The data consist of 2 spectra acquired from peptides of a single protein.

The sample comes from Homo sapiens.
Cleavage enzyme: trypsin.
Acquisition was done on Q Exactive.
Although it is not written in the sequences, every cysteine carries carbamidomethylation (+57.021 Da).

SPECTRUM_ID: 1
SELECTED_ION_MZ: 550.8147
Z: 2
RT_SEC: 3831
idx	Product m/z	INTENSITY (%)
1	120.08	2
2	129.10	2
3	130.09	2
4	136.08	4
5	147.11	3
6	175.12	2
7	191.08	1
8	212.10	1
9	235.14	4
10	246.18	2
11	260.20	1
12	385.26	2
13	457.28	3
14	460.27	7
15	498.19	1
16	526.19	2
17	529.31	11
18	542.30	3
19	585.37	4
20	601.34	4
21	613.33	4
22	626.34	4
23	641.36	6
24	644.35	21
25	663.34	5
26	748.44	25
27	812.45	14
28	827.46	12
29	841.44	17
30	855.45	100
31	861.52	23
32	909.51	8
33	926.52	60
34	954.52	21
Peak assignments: y1+ +K = 147.11 | y2+ +V = 246.18 | y4+ +PN = 457.28 | y6+ +PS = 641.36 | b1+ +[+43.0058]-F = 191.08 | b3+ +LR = 460.27 | b5+ +PS = 644.35 | b7+ +PN = 855.45 | b8+ +V = 954.52 | y1-H2O+ = 129.10 | y1-NH3+ = 130.09 | b5-H2O+ = 626.34 | a7+ = 827.46 | a8+ = 926.52 | precursor-NH3++ = 542.30 | PN internal = 212.10 | immonium F = 120.08
Potential peptides:
1. [+43.0058]-FLRPSPNVK 0.85

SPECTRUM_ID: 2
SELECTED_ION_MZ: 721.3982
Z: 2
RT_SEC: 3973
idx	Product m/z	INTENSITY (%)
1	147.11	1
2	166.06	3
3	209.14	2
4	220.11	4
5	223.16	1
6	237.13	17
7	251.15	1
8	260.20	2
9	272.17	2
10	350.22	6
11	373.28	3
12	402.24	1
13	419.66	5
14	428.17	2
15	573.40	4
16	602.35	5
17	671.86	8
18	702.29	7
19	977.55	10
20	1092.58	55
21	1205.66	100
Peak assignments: y1+ +K = 147.11 | y2+ +L = 260.20 | y3+ +L = 373.28 | y5+ +SI = 573.40 | y9+ = 977.55 | y10+ +N[+0.9840] = 1092.58 | y11+ +I = 1205.66 | y12++ +H = 671.86 | b2+ +VH = 237.13 | b3+ +I = 350.22 | a2+ = 209.14 | HI-CO internal = 223.16 | HI internal = 251.15
Potential peptides:
1. VHIN[+0.9840]TTSDSILLK 0.99

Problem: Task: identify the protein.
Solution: Target of Nesh-SH3 (ABI3BP, Q7Z7G0).

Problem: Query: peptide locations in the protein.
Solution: VHINTTSDSILLK (34-46), FLRPSPNVK (47-55).

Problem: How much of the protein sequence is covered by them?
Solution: 22 of 1068 residues; coverage 2%.